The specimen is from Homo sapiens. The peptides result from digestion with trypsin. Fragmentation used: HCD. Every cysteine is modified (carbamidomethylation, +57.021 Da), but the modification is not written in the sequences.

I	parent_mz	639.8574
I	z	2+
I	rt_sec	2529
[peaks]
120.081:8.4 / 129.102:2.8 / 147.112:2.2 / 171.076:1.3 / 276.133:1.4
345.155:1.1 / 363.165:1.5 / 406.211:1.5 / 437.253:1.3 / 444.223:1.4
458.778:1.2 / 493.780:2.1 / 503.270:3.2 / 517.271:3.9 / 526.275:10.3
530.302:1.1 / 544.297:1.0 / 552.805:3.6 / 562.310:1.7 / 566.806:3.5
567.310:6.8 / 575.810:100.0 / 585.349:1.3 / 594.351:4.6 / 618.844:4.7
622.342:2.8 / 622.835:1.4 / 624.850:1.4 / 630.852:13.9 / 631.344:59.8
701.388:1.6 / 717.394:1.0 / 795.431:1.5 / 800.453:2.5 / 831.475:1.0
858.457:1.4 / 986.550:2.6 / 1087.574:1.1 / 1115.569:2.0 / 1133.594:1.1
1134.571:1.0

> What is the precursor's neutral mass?
Neutral mass = 2 × (m/z − 1.00728) = 1277.700 Da.

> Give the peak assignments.
147.112 [y1 +K], 406.211 [y3 +CV], 562.310 [y4 +R], 458.778 [y7^2 +VVR], 276.133 [b3 +GAF], 363.165 [b4 +S], 717.394 [b7 +VVR], 437.253 [b8^2 +R], 517.271 [b9^2 +C], 566.806 [b10^2 +V], 129.102 [y1-H2O], 544.297 [y4-H2O], 701.388 [y5-NH3], 800.453 [y6-NH3], 986.550 [y8-NH3], 493.780 [y8-NH3^2], 567.310 [y9-NH3^2], 345.155 [b4-H2O], 444.223 [b5-H2O], 1115.569 [b10-NH3], 630.852 [p-H2O^2], 631.344 [p-NH3^2], 120.081 [imm F]

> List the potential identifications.
GAFSVVRRCVK (secure)

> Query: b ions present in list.
b3, b4, b7, b8, b9 and b10.

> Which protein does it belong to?
Calcium/calmodulin-dependent protein kinase type II subunit beta (CAMK2B, Q13554), residues 23 to 33; the same sequence is also encoded elsewhere (other genes: 2).